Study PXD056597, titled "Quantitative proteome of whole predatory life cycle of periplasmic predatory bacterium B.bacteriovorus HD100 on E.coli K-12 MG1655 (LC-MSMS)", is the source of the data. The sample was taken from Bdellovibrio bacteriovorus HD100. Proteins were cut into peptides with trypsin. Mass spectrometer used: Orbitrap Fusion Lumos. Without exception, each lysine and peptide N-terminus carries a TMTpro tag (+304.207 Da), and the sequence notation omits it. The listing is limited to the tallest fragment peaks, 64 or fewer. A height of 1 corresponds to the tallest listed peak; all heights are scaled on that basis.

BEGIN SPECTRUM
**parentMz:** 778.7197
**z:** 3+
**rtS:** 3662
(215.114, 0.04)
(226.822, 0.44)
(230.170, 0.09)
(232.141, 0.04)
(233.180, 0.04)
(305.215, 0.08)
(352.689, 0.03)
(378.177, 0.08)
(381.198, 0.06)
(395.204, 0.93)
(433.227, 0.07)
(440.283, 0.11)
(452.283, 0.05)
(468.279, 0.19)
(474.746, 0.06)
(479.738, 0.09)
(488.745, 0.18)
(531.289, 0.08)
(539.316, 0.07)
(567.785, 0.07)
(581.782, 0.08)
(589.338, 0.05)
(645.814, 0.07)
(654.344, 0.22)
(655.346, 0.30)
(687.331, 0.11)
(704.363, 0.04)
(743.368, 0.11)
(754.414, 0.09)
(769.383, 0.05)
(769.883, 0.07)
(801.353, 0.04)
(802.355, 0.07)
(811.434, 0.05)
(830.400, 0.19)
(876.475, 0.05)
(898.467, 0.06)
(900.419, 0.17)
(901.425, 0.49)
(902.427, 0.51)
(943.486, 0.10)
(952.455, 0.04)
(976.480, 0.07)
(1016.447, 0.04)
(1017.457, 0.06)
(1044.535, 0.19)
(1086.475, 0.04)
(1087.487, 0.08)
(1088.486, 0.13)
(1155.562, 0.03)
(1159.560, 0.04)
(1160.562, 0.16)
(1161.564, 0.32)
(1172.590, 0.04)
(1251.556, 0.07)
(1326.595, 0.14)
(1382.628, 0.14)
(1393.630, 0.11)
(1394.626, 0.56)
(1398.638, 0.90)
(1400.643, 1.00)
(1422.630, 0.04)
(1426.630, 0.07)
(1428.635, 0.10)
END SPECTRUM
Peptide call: FHDGSQWQTISPDNEIR - 99%
Molecular formula: C96[13C]7H153N27[15N]2O33
Mass error: +0.5 ppm
Share of listed intensity explained: 22%
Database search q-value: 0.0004
Protein: Cell wall surface anchor family protein (Bd2582, Q6MK32)
Protein positions: 128-144
Organism: Bdellovibrio bacteriovorus
Neutral mass: 2333.137 Da
Marked peaks: 902.427 is b13++, 1044.535 is y9, 830.400 is y7, 488.745 is b6++, 687.331 is b9-H2O++, 743.368 is y6, 943.486 is y8, 479.738 is b6-H2O++, 531.289 is y4, 581.782 is b7++, 305.215 is whole tag, 976.480 is b6, 645.814 is b8++, 381.198 is b4++, 452.283 is b1, 589.338 is b2, 704.363 is b3, 1172.590 is y10, 1155.562 is y10-NH3, 352.689 is b3++
Looks chimeric with: YADVGSFDYGR, 2+, precursor 777.38. Ions: 232.141 is y2, 395.204 is y3, 539.316 is b2, 654.344 is b3, 801.353 is y7, 900.419 is y8, 1159.560 is b8